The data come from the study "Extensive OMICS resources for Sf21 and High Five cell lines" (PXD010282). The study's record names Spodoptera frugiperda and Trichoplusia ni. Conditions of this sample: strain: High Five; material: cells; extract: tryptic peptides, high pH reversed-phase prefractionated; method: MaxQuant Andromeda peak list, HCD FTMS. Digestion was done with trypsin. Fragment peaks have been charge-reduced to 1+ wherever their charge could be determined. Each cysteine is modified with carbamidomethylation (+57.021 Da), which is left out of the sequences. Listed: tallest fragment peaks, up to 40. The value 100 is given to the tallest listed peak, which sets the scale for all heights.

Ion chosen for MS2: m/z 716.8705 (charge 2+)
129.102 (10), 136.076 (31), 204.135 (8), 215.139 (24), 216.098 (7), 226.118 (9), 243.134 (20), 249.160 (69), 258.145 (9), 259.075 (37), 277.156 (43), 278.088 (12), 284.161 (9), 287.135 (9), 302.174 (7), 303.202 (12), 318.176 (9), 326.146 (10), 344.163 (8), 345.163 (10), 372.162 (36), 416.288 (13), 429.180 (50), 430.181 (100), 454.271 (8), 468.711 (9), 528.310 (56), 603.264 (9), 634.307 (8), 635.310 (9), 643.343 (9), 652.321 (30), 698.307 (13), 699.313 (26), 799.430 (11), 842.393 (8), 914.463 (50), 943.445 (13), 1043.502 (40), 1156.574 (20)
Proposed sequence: YIIEN[+0.9840]GVDPINGK 99%
Error: +1.3 ppm
Bond coverage: 8 of 12
Measured neutral mass: 1431.726 Da
Residues whose order the peaks leave open: Y1-I2, G6-V7, P9-I10, G12-K13
Fragment ions: 204.135 (y(2)) | 318.176 (y(3)) | 528.310 (y(5)) | 643.343 (y(6)) | 799.430 (y(8)) | 914.463 (y(9)) | 1043.502 (y(10)) | 1156.574 (y(11)) | 277.156 (b(2)) | 634.307 (b(5)) | 129.102 (y(1)-H2O) | 249.160 (a(2)) | 215.139 (IE-CO internal) | 243.134 (IE internal) | 136.076 (Imm-Y)